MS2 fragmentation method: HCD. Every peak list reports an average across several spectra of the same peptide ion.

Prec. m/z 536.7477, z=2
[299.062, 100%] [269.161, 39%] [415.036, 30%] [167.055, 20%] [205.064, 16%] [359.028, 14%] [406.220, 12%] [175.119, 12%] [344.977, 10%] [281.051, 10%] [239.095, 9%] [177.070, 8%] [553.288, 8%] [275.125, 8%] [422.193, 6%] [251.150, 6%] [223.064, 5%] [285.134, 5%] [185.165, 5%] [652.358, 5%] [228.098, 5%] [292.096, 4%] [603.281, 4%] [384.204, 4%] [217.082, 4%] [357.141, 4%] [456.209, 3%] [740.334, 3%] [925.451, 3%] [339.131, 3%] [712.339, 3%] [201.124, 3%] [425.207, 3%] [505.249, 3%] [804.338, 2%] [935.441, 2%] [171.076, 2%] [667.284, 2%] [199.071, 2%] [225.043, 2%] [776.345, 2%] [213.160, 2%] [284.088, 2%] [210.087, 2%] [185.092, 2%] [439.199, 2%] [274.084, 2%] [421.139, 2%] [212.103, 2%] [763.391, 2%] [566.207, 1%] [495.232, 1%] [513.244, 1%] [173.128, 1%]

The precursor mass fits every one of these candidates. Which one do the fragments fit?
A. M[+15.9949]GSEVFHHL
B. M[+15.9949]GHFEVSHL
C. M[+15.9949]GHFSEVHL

Answer: A, M[+15.9949]GSEVFHHL.

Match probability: 99%
Peak labels:
- a_2, 177.070
- b_2, 205.064
- b_3-CH4SO, 228.098
- y_2-H2O, 251.150
- y_2, 269.161
- b_3-H2O, 274.084
- b_3, 292.096
- b_4-CH4SO, 357.141
- int(VFH), 384.204
- y_3, 406.220
- b_4, 421.139
- int(FHH), 422.193
- b_5-CH4SO, 456.209
- int(EVFH), 513.244
- y_4, 553.288
- b_6-CH4SO, 603.281
- y_5, 652.358
- b_7-CH4SO, 740.334
- y_6-H2O, 763.391
- a_7, 776.345
- b_7, 804.338
- y_8, 925.451